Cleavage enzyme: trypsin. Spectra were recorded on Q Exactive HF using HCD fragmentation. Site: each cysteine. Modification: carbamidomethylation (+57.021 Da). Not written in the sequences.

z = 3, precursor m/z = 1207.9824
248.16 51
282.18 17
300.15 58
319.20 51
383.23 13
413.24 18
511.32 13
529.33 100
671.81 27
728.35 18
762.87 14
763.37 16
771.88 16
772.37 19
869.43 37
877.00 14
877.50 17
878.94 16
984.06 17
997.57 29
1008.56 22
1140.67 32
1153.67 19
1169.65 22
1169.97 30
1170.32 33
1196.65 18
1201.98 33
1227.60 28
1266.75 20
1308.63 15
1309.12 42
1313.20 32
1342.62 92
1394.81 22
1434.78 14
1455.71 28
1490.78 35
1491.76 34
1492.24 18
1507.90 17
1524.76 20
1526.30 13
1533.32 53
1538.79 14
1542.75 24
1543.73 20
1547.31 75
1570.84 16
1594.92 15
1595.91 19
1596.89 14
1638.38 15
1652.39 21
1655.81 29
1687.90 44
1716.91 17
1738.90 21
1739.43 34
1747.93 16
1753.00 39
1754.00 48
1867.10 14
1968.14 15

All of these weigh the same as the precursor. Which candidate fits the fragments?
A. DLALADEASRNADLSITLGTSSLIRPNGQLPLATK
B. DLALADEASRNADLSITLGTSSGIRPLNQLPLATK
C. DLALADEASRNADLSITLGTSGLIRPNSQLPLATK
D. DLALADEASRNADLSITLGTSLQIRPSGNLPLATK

Answer: D, DLALADEASRNADLSITLGTSLQIRPSGNLPLATK. Matched b and y fragment ions: 24 for A, 25 for B, 24 for C and 29 for D.

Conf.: 90%
Ion assignments: 529.33 y5 | 1342.62 b13 | 1547.31 b30(2+) | 300.15 b3 | 319.20 y3 | 248.16 y2 | 1754.00 y17 isotope | 1687.90 b33(2+) | 1753.00 y17 | 1490.78 b29(2+) | 1201.98 parent-18(3+) | 1313.20 b25(2+) | 1140.67 y22(2+) | 997.57 y10 | 1655.81 b16 | 1455.71 b14 | 1227.60 b12 | 671.81 b13(2+) | 1542.75 b15 | 1394.81 y13 | 1652.39 b32(2+) | 1266.75 y12 | 1595.91 y15 isotope | 1153.67 y11 | 772.37 b15(2+) isotope | 728.35 b7 | 413.24 b4 | 282.18 int(PLA) | 1507.90 y14 | 984.06 y19(2+) | 877.50 y17(2+) isotope | 771.88 b15(2+) | 878.94 b17(2+) | 763.37 b15-17(2+) | 1594.92 y15 | 877.00 y17(2+) | 1538.79 b30-17(2+) | 762.87 b15-18(2+) | 383.23 int(PLAT) | 511.32 y5-18